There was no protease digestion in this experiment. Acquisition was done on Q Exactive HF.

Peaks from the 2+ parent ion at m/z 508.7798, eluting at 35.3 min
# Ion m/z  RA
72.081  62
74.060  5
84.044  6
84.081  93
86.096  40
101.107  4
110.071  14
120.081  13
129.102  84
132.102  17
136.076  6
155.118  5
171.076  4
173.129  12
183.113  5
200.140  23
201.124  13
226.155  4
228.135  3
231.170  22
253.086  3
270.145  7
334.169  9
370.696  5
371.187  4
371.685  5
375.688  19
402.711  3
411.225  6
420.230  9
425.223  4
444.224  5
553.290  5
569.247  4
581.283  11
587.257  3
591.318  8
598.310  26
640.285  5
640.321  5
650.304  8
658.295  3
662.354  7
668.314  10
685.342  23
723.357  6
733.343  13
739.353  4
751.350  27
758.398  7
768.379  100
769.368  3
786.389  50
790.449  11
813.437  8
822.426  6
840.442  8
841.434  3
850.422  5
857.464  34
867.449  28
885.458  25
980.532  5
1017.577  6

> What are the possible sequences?
KAFNHSTVL (0.99)

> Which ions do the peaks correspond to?
768.38 [b7-H2O], 84.08 [imm. K-NH3], 72.08 [imm. V], 786.39 [b7], 86.10 [imm. L/I], 857.46 [a8], 867.45 [b8-H2O], 598.31 [b5], 885.46 [b8], 685.34 [b6], 200.14 [b2], 231.17 [y2], 132.10 [y1], 110.07 [imm. H], 201.12 [internal-TV], 120.08 [imm. F], 173.13 [internal-TV-CO], 581.28 [b5-NH3], 668.31 [b6-NH3], 334.17 [b6-H2O^2], 758.40 [a7], 183.11 [b2-NH3], 74.06 [imm. T], 444.22 [b4-NH3], 101.11 [a1], 769.37 [b7-NH3]

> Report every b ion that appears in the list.
b2, b5, b6, b7 and b8.

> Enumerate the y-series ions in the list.
y1 and y2.

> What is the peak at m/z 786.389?
At m/z 786.389: b7, corresponding to the first 7 residues (KAFNHST), charge 1+.

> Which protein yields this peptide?
Zinc finger protein 250 (ZNF250, P15622, Homo sapiens), residues 318 to 326.